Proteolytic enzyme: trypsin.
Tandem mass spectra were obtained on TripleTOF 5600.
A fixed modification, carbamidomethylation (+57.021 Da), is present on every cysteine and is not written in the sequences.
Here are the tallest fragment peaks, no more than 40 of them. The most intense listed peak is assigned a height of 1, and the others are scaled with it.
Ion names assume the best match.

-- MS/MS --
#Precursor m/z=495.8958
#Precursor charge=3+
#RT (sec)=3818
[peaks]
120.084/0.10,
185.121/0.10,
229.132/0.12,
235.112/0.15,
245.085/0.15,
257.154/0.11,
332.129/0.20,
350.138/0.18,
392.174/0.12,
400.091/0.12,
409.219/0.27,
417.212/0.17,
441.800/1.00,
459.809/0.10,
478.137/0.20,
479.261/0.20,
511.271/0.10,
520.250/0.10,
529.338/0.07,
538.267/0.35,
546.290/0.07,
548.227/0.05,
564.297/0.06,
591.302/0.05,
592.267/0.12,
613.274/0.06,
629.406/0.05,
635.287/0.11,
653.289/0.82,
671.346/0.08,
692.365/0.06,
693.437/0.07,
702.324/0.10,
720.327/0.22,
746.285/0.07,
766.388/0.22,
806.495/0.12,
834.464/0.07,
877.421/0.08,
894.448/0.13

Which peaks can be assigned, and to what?
653.289 y5, 538.267 y4, 409.219 y3, 720.327 b6, 766.388 y6, 332.129 b3-H2O, 350.138 b3, 235.112 a2, 894.448 y7, 592.267 b5, 635.287 y5-H2O, 702.324 b6-H2O, 120.084 F immonium, 520.250 y4-H2O, 877.421 y7-NH3

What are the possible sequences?
FDSLEQLDEFSR
Posterior probability: 0.99

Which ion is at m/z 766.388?
m/z 766.388 is identified as y6, representing the last 6 residues (LDEFSR), charge 1+.

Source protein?
Cytochrome b559 subunit alpha (psbE, P56779), residues 70 to 81.

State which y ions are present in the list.
y3, y4, y5, y6 and y7.